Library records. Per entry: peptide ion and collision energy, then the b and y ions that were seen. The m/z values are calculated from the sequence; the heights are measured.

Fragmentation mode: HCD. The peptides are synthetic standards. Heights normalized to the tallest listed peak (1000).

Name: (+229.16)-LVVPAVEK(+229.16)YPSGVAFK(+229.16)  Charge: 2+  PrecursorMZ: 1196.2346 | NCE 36
pk 343.254 460 (b1)
pk 376.276 450 (y1)
pk 442.323 1000 (b2)
pk 523.344 170 (y2)
pk 541.391 830 (b3)
pk 594.381 170 (y3)
pk 709.481 80 (b5)
pk 727.942 70 (y9(2+))
pk 729.460 50 (b9(2+))
pk 750.471 90 (y5)
pk 792.464 40 (y10(2+))
pk 808.549 70 (b6)
pk 926.043 410 (y13(2+))
pk 934.556 530 (y7)
pk 937.592 60 (b7)
pk 975.577 110 (y14(2+))
pk 1008.600 70 (b15(2+))
pk 1025.111 80 (y15(2+))
pk 1097.619 170 (y8)
pk 1294.850 120 (b8)
pk 1454.877 70 (y9)
pk 1457.913 70 (b9)
pk 1583.920 70 (y10)
pk 1851.078 210 (y13)

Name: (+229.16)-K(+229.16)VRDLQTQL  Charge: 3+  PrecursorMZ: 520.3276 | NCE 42
pk 132.102 596 (y1)
pk 260.160 96 (y2)
pk 294.218 96 (b1(2+))
pk 343.752 135 (b2(2+))
pk 421.802 212 (b3(2+))
pk 479.316 1000 (b4(2+))
pk 535.858 654 (b5(2+))
pk 599.887 692 (b6(2+))
pk 650.411 289 (b7(2+))

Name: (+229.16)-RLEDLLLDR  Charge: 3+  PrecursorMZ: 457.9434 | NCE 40
pk 175.119 740 (y1)
pk 193.639 130 (b1(2+))
pk 250.181 10 (b2(2+))
pk 290.146 100 (y2)
pk 314.703 190 (b3(2+))
pk 315.203 50 (y5(2+))
pk 372.216 1000 (b4(2+))
pk 372.716 310 (y6(2+))
pk 386.271 20 (b1)
pk 403.230 290 (y3)
pk 428.758 210 (b5(2+))
pk 485.300 150 (b6(2+))
pk 516.314 260 (y4)
pk 541.842 20 (b7(2+))
pk 599.356 70 (b8(2+))
pk 628.398 20 (b3)
pk 629.398 220 (y5)
pk 743.425 160 (b4)
pk 744.425 120 (y6)
pk 856.509 90 (b5)
pk 873.468 30 (y7)
pk 969.593 40 (b6)
pk 986.552 40 (y8)

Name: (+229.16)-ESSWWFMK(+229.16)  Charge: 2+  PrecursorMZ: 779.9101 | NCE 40
pk 359.213 730 (b1)
pk 376.276 1000 (y1)
pk 446.245 410 (b2)
pk 507.316 630 (y2)
pk 533.277 710 (b3)
pk 654.385 590 (y3)
pk 719.356 550 (b4)
pk 840.464 290 (y4)
pk 905.435 320 (b5)
pk 1026.543 70 (y5)
pk 1052.504 190 (b6)
pk 1113.575 40 (y6)
pk 1183.544 60 (b7)
pk 1200.607 70 (y7)

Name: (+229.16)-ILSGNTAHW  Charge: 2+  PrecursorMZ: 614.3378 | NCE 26
pk 205.097 20 (y1)
pk 342.156 380 (y2)
pk 343.156 40 (y6(2+))
pk 343.254 50 (b1)
pk 413.193 40 (y3)
pk 456.338 30 (b2)
pk 512.293 690 (b8(2+))
pk 514.241 20 (y4)
pk 543.370 20 (b3)
pk 714.435 70 (b5)
pk 772.337 20 (y7)
pk 815.482 210 (b6)
pk 885.421 30 (y8)
pk 886.520 1000 (b7)
pk 1023.578 30 (b8)

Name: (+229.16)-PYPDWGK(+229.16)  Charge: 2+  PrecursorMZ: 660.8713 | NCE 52
pk 327.223 330 (b1)
pk 376.276 790 (y1)
pk 433.297 1000 (y2)
pk 490.286 520 (b2)
pk 619.377 710 (y3)
pk 702.366 270 (b4)
pk 734.403 120 (y4)
pk 831.456 200 (y5)

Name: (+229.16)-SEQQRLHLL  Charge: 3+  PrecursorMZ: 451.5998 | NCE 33
pk 132.102 40 (y1)
pk 245.186 60 (y2)
pk 317.202 10 (b1)
pk 382.245 10 (y3)
pk 429.735 160 (b5(2+))
pk 446.245 40 (b2)
pk 486.277 180 (b6(2+))
pk 554.807 1000 (b7(2+))
pk 574.303 10 (b3)
pk 611.349 60 (b8(2+))

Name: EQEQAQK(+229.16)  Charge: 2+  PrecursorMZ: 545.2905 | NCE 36
pk 258.108 320 (b2)
pk 376.276 790 (y1)
pk 504.334 820 (y2)
pk 575.371 1000 (y3)
pk 703.430 250 (y4)
pk 832.473 280 (y5)

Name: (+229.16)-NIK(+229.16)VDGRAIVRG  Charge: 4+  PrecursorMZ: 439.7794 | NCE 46
pk 232.140 140 (y2)
pk 331.209 390 (y3)
pk 336.219 390 (y6(2+))
pk 344.213 1000 (b1)
pk 364.730 980 (y7(2+))
pk 407.781 350 (b3(2+))
pk 414.596 150 (b7(3+))
pk 422.243 30 (y8(2+))
pk 438.275 30 (b8(3+))
pk 444.293 390 (y4)
pk 457.297 340 (b2)
pk 471.778 30 (y9(2+))
pk 514.829 240 (b5(2+))
pk 515.330 950 (y5)
pk 543.340 70 (b6(2+))
pk 621.390 30 (b7(2+))
pk 671.431 30 (y6)

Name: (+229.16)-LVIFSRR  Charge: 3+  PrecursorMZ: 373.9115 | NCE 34
pk 166.114 20 (y2(2+))
pk 175.119 620 (y1)
pk 209.630 60 (y3(2+))
pk 283.164 110 (y4(2+))
pk 331.220 20 (y2)
pk 339.706 100 (y5(2+))
pk 343.254 630 (b1)
pk 389.240 250 (y6(2+))
pk 418.252 120 (y3)
pk 442.323 1000 (b2)
pk 473.308 120 (b6(2+))
pk 555.407 250 (b3)
pk 565.320 110 (y4)
pk 678.405 30 (y5)
pk 702.475 30 (b4)
pk 777.473 20 (y6)
pk 789.507 10 (b5)

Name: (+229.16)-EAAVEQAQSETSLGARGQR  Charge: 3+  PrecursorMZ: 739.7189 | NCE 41
pk 175.119 400 (y1)
pk 258.654 20 (y4(2+))
pk 294.172 20 (y5(2+))
pk 303.178 40 (y2)
pk 322.683 40 (y6(2+))
pk 359.213 370 (b1)
pk 360.199 220 (y3)
pk 379.225 40 (y7(2+))
pk 422.741 60 (y8(2+))
pk 430.250 360 (b2)
pk 473.265 210 (y9(2+))
pk 501.287 1000 (b3)
pk 516.300 10 (y4)
pk 537.786 30 (y10(2+))
pk 581.302 50 (y11(2+))
pk 587.337 10 (y5)
pk 600.355 980 (b4)
pk 644.359 70 (y6)
pk 645.331 60 (y12(2+))
pk 680.850 60 (y13(2+))
pk 729.398 730 (b5)
pk 744.879 130 (y14(2+))
pk 757.443 30 (y7)
pk 809.401 70 (y15(2+))
pk 844.475 30 (y8)
pk 857.457 340 (b6)
pk 858.935 40 (y16(2+))
pk 894.453 70 (y17(2+))
pk 928.494 370 (b7)
pk 929.972 130 (y18(2+))
pk 945.522 80 (y9)
pk 1022.019 90 (b18(2+))
pk 1056.552 50 (b8)
pk 1074.565 20 (y10)
pk 1143.584 20 (b9)
pk 1161.597 40 (y11)
pk 1272.627 70 (b10)
pk 1289.656 10 (y12)

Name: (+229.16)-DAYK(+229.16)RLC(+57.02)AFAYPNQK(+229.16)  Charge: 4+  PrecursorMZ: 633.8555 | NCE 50
pk 345.197 740 (b1)
pk 358.219 20 (y4(2+))
pk 364.890 70 (b5(3+))
pk 376.276 1000 (y1)
pk 416.234 360 (b2)
pk 455.929 70 (b7(3+))
pk 468.781 190 (b4(2+))
pk 479.608 40 (b8(3+))
pk 504.334 290 (y2)
pk 528.630 70 (b9(3+))
pk 546.832 50 (b5(2+))
pk 552.310 30 (b10(3+))
pk 579.298 150 (b3)
pk 584.322 90 (y8(2+))
pk 603.374 60 (b6(2+))
pk 618.377 320 (y3)
pk 683.389 90 (b7(2+))
pk 715.430 140 (y4)
pk 718.908 80 (b8(2+))
pk 792.442 70 (b9(2+))
pk 936.555 20 (b4)

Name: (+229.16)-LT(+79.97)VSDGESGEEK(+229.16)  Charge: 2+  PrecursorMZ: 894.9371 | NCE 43
pk 343.254 850 (b1)
pk 376.276 1000 (y1)
pk 505.318 510 (y2)
pk 634.361 110 (y3)
pk 691.382 230 (y4)
pk 778.414 310 (y5)
pk 907.457 50 (y6)
pk 964.478 370 (y7)
pk 1079.505 90 (y8)
pk 1166.537 130 (y9)
pk 1265.606 40 (y10)